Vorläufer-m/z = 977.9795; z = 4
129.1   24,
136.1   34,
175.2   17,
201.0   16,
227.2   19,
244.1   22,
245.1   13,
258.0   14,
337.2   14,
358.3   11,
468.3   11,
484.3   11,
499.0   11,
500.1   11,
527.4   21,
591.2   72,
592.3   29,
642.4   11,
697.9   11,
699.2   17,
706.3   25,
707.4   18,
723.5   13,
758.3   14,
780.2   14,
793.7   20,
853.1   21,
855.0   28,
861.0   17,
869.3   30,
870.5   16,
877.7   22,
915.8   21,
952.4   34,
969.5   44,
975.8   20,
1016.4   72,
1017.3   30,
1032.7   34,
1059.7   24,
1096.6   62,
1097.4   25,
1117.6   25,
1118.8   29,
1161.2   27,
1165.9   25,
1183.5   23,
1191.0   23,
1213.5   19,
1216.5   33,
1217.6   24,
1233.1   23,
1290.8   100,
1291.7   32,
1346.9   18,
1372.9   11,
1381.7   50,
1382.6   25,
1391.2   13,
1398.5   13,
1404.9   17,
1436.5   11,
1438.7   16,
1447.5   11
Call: LSQYQEPHSLPGVRVDSGIQEGSDISIFYDPM(ox)ISK
P(correct): 90%
Modifications: oxidation on M32 | Formula: C172H266N44O58S | Monoisotopic mass: 3907.8938 Da | Error: -1.3 ppm | Intensity explained: 47% | From protein: Propionyl-CoA carboxylase alpha chain, mitochondrial (pcca.L, A0A1L8HH71) | Residues: 413-447 | Protein's organism: Xenopus laevis | Residues whose order the peaks leave open: L1-S2, Q3-L10, P11-I19, G22-S23, S26-I27, P31-K35
Peak identities: 129.1 y1-H2O, 136.1 Imm-Y, 201.0 b2, 591.2 y5, 592.3 y5 M+1, 706.3 y6, 861.0 b24^3+, 869.3 y7, 1016.4 y8, 1017.3 y8 M+1, 1032.7 b19^2+, 1096.6 b20^2+, 1161.2 b21^2+, 1183.5 b10, 1216.5 y10, 1217.6 y10 M+1, 1233.1 b23^2+, 1290.8 b24^2+, 1381.7 b26-H2O^2+, 1447.5 b27^2+

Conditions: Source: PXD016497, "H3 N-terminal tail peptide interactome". In terms of species, the sample is from Xenopus laevis. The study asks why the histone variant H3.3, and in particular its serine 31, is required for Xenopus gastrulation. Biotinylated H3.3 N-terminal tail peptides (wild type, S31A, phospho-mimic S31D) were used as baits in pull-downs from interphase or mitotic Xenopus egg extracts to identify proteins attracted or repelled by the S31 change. The sample: material: egg extract; extract: biotinylated H3.3 N-terminal tail peptide pull-down, streptavidin beads. The proteins underwent trypsin digestion. The measurements used Orbitrap Fusion as the mass spectrometer and HCD for fragmentation. Expect fragment mass errors of up to 0.5 m/z.